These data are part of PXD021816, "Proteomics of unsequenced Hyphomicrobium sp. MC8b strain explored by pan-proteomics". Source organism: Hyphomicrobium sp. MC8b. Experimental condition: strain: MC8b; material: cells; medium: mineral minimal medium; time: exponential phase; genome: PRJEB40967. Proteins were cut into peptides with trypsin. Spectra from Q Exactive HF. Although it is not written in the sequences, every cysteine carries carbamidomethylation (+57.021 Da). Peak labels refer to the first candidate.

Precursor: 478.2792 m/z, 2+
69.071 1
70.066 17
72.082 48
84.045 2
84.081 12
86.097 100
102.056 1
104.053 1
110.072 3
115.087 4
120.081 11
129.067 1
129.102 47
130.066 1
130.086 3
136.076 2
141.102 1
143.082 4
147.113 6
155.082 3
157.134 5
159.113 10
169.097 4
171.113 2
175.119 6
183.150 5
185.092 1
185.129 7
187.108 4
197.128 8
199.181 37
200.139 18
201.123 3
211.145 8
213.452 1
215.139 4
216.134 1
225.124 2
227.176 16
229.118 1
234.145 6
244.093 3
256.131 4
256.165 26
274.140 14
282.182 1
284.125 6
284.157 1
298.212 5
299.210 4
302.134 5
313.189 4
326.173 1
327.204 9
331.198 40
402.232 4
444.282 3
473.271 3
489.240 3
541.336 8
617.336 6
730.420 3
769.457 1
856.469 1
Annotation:
70.066 → immonium P
72.082 → immonium V
84.081 → immonium K-NH3
86.097 → immonium L/I
129.102 → y1-H2O+
130.086 → y1-NH3+
147.113 → y1+
159.113 → a2+
169.097 → b2-H2O+
183.150 → internal-LP-CO
185.092 → internal-PS
187.108 → b2+
201.123 → internal-DL-CO
211.145 → internal-LP
216.134 → y2-H2O+
229.118 → internal-DL
234.145 → y2+
274.140 → a3+
284.125 → b3-H2O+
302.134 → b3+
313.189 → y3-H2O+
326.173 → internal-DLP
331.198 → y3+
444.282 → y4+
541.336 → y5+
856.469 → y8+
Leading candidate: VSDLPLPSK
Confidence: highly likely, 90%
Modifications: none; Calculated monoisotopic mass: 954.5386 Da; Matched intensity: 62%; Cleavages seen: 8 of 8; Protein match: Glutamate synthase [NADPH] large chain (SAMN04488557_0569, A0A1I7MWJ5); Position in protein: 464-472; Order not shown by the fragments: none